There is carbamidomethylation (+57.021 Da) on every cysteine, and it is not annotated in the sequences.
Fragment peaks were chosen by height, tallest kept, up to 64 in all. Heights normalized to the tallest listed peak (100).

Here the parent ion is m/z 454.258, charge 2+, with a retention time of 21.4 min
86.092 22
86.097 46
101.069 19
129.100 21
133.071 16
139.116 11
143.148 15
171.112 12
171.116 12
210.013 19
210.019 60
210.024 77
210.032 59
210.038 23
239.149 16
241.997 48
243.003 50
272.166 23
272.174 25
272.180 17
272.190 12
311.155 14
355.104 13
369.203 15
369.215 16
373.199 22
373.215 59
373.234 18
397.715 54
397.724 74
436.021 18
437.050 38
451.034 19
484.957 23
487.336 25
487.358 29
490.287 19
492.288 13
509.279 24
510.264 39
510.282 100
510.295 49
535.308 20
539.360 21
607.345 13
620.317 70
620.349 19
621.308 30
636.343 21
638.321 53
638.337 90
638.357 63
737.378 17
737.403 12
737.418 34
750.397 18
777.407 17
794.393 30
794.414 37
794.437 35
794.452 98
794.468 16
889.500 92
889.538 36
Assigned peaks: 272.174 [y2], 373.215 [y3], 510.282 [y4], 638.337 [y5], 737.403 [y6], 369.203 [y6 2+], 794.437 [y7], 397.715 [y7 2+], 171.112 [b2], 535.308 [b5], 636.343 [b6], 620.317 [y5-H2O], 621.308 [y5-NH3], 311.155 [y5-NH3 2+], 777.407 [y7-NH3], 86.097 [imm(L/I)], 101.069 [imm(Q)]
Candidate: IGVQHTPR (99%)
Modifications: none; Monoisotopic mass: 906.5035 Da; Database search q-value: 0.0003; Residues the ladder does not order: P7-R8

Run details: Source species: Streptomyces globisporus. Recorded for this sample: strain: M1 (rhizosphere isolate); material: mycelium (intracellular proteins); time: 3 days; extract: tryptic/Lys-C peptides of TCA-precipitated protein. The protease here was trypsin. Acquired on TripleTOF 5600.